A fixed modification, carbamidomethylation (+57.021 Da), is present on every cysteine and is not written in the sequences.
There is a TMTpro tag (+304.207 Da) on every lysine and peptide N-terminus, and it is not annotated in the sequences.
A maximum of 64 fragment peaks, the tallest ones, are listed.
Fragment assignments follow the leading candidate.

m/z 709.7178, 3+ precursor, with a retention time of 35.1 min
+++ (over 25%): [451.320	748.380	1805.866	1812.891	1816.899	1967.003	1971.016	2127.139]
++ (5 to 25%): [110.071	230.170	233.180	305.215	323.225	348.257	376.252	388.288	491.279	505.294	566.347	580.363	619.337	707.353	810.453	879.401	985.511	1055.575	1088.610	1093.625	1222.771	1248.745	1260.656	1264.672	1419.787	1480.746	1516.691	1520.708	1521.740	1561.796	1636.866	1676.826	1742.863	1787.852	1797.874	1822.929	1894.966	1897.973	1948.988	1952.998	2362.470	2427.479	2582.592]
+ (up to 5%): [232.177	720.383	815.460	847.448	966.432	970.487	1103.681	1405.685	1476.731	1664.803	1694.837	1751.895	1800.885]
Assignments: 451.320 is y1; 566.347 is y2; 1248.745 is y5; 1636.866 is y9; 1751.895 is y10; 376.252 is b1; 491.279 is b2; 707.353 is b4; 879.401 is b6; 966.432 is b7; 1561.796 is b9; 1676.826 is b10; 348.257 is a1; 2127.139 is precursor; 305.215 is tag ion
Candidates, best first:
  ADTDGDSYKDK (confidence 0.99)
PTMs: only the fixed ones
Formula: C73[13C]21H150N16[15N]6O32
Precursor error: +0.1 ppm
Explained intensity: 29%
Bond coverage: 7 of 10
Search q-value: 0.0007
Specificity: one end was not made by the enzyme

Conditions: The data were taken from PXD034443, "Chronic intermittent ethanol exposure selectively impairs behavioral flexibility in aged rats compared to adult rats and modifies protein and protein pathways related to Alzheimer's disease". Organism: Rattus norvegicus. The sample: material: hippocampus; time: young adult (8 weeks old at start); tmt mix: ethanol gavage and water gavage rats; fraction: 19. Protein digestion was performed with trypsin. Data acquired on Q Exactive HF.